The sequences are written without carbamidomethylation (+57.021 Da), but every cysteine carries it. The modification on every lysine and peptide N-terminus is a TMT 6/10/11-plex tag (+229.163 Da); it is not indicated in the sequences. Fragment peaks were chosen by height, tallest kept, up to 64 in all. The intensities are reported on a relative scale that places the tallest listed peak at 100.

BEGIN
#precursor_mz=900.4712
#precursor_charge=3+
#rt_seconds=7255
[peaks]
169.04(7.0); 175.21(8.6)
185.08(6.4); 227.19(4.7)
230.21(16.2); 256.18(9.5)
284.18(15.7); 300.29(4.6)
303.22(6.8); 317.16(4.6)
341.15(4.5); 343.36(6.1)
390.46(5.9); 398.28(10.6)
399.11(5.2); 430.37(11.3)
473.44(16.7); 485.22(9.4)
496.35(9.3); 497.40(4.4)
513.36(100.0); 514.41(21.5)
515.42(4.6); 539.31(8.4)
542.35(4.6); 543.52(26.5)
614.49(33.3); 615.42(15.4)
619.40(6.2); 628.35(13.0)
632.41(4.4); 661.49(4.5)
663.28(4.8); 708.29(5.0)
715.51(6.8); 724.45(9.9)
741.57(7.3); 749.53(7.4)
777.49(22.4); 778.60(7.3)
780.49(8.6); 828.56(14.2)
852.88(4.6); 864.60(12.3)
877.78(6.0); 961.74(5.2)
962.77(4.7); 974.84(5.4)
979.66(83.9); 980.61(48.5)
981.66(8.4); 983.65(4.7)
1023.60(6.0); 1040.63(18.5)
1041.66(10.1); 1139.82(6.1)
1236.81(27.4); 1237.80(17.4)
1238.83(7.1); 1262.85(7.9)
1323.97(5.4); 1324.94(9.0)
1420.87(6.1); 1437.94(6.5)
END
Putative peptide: SLLAYSDPWNSPVGNQLDPIQR
Probability: 0.99
Mods: only the fixed ones
Calculated mass: 2698.3918 Da
Mass error: +0.0 ppm
Explained intensity: 70%
Backbone bonds with an ion: 17 of 21
Species: Homo sapiens
Observed mass: 2698.392 Da
Explained peaks: 175.21 = y1; 303.22 = y2; 317.16 = b1; 398.28 = y3-H2O; 430.37 = b2; 496.35 = y4-NH3; 513.36 = y4; 514.41 = y4 13C; 543.52 = b3; 614.49 = b4; 615.42 = b4 13C; 628.35 = y5; 724.45 = y6-NH3; 741.57 = y6; 749.53 = a5; 777.49 = b5; 778.60 = b5 13C; 864.60 = b6; 979.66 = b7; 980.61 = b7 13C; 983.65 = y8; 1023.60 = y9-NH3; 1040.63 = y9; 1041.66 = y9 13C; 1139.82 = y10; 1236.81 = y11; 1237.80 = y11 13C; 1262.85 = b9; 1420.87 = y13-NH3; 1437.94 = y13

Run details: The sample derives from Homo sapiens. The protease here was trypsin. MS instrument: Orbitrap Fusion | fragmentation: HCD. Low-resolution MS/MS; allow 0.5 m/z on fragment masses.